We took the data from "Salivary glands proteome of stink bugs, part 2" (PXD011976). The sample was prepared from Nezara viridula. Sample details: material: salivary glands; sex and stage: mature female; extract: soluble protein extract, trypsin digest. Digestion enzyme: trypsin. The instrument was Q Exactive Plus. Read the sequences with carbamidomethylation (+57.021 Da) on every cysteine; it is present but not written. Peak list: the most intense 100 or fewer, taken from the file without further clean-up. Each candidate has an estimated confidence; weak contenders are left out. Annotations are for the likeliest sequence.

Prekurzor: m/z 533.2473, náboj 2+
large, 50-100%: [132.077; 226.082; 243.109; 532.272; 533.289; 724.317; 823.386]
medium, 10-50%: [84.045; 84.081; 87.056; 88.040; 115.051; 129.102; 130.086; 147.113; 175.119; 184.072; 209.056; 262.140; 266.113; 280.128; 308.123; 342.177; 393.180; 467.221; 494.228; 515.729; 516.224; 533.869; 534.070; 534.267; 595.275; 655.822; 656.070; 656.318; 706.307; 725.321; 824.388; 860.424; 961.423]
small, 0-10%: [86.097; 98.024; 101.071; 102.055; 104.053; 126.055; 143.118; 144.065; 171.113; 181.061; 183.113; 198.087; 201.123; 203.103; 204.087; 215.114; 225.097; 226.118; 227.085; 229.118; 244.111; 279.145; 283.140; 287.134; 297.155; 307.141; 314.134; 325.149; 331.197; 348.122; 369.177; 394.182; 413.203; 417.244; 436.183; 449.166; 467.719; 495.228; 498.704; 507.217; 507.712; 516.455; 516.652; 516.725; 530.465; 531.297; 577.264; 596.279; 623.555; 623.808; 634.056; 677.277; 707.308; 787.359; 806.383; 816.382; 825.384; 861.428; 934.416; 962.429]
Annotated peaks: 147.113 = y(1), 262.140 = y(2), 393.180 = y(3), 494.228 = y(4), 595.275 = y(5), 724.317 = y(6), 823.386 = y(7), 243.109 = b(2), 342.177 = b(3), 129.102 = y(1)-H2O, 130.086 = y(1)-NH3, 577.264 = y(5)-H2O, 706.307 = y(6)-H2O, 934.416 = y(8)-NH3, 467.221 = y(8)-H2O++, 225.097 = b(2)-H2O, 226.082 = b(2)-NH3, 325.149 = b(3)-NH3, 87.056 = a(1), 215.114 = a(2), 201.123 = internal-VE-CO, 203.103 = internal-TT, 229.118 = internal-VE, 348.122 = internal-TMD, 84.045 = immonium E-H2O, 84.081 = immonium K-NH3, 88.040 = immonium D, 101.071 = immonium Q, 102.055 = immonium E, 104.053 = immonium M, 227.085 = b(2)-NH3 13C, 244.111 = b(2) 13C, 394.182 = y(3) 13C, 467.719 = y(8)-H2O++ 13C, 495.228 = y(4) 13C, 596.279 = y(5) 13C, 707.308 = y(6)-H2O 13C, 725.321 = y(6) 13C, 824.388 = y(7) 13C, 825.384 = y(7) 13C2
Best match: NQVETTMDK - confident, 99%
Elemental formula: C42H72N12O18S
Intensity explained: 51%
Organism: Nezara viridula
Observed mass: 1064.480 Da
Order not fixed by the main ion series: N1-Q2